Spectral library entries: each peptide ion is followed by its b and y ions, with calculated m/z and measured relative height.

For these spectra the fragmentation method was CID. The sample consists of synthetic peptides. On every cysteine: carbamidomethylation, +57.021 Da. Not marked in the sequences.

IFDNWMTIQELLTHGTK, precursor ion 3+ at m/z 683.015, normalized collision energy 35
893.943 1.00 = y15++
967.477 0.30 = y16++
836.430 0.10 = y14++
779.408 0.06 = y13++
261.160 0.04 = b2
620.848 0.03 = y11++
656.373 0.02 = y6
543.289 0.01 = y5
898.499 0.01 = y8
570.325 0.01 = y10++
376.187 0.01 = b3
769.457 0.01 = y7
1026.558 0.01 = y9
442.241 0.01 = y4
490.230 0.01 = b4
305.182 0.01 = y3
676.309 0.01 = b5
513.783 0.01 = y9++
807.349 0.01 = b6
900.443 0.01 = b15++
950.967 0.01 = b16++
1139.642 0.01 = y10
1240.690 0.01 = y11
1278.582 0.01 = b10
871.932 0.01 = b14++
385.232 0.01 = y7++
686.369 0.01 = y12++
908.397 0.01 = b7
248.160 0.01 = y2
328.690 0.01 = y6++
1021.481 0.01 = b8
1371.730 0.01 = y12
1391.666 0.01 = b11
272.148 0.01 = y5++
1149.540 0.01 = b9
449.753 0.01 = y8++

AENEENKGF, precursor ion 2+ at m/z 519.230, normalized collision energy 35
837.374 1.00 = y7
419.190 0.61 = y7++
594.288 0.51 = y5
872.374 0.45 = b8
815.353 0.36 = b7
465.246 0.35 = y4
201.087 0.30 = b2
223.108 0.26 = y2
166.086 0.25 = y1
723.331 0.24 = y6
444.173 0.22 = b4
483.712 0.16 = y8++
436.691 0.16 = b8++
351.203 0.13 = y3
573.215 0.12 = b5
315.130 0.09 = b3
687.258 0.06 = b6
966.416 0.01 = y8
362.169 0.01 = y6++
408.180 0.01 = b7++
233.126 0.01 = y4++

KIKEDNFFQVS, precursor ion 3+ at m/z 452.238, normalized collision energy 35
625.332 1.00 = b10++
575.798 0.31 = b9++
205.118 0.03 = y2
438.235 0.02 = b7++
613.806 0.01 = y10++
242.186 0.01 = b2
614.351 0.01 = b5
364.701 0.01 = b6++
557.264 0.01 = y9++
741.357 0.01 = y6
333.177 0.01 = y3
307.679 0.01 = b5++
480.245 0.01 = y4
499.324 0.01 = b4
370.281 0.01 = b3
728.394 0.01 = b6
875.462 0.01 = b7
250.166 0.01 = b4++
1022.531 0.01 = b8
1150.589 0.01 = b9
856.384 0.01 = y7
985.426 0.01 = y8

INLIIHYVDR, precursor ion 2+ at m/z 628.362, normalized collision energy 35
802.421 1.00 = y6
689.337 0.78 = y5
341.218 0.47 = b3
915.505 0.38 = y7
514.798 0.36 = y8++
552.278 0.29 = y4
228.134 0.27 = b2
454.302 0.26 = b4
571.819 0.23 = y9++
1028.589 0.15 = y8
458.256 0.15 = y7++
704.445 0.14 = b6
1081.604 0.13 = b9
401.714 0.09 = y6++
567.386 0.08 = b5
867.509 0.07 = b7
389.214 0.06 = y3
345.172 0.06 = y5++
966.577 0.04 = b8
290.146 0.03 = y2
1142.632 0.01 = y9
541.306 0.01 = b9++
434.258 0.01 = b7++
175.119 0.01 = y1

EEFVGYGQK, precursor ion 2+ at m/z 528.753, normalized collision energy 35
552.278 1.00 = y5
332.193 0.20 = y3
651.346 0.16 = y6
798.414 0.12 = y7
399.711 0.11 = y7++
495.256 0.09 = y4
505.229 0.03 = b4
259.092 0.03 = b2
406.161 0.02 = b3
725.314 0.01 = b6
275.171 0.01 = y2
910.394 0.01 = b8
562.251 0.01 = b5
326.177 0.01 = y6++
464.232 0.01 = y8++
782.336 0.01 = b7
927.457 0.01 = y8
248.132 0.01 = y4++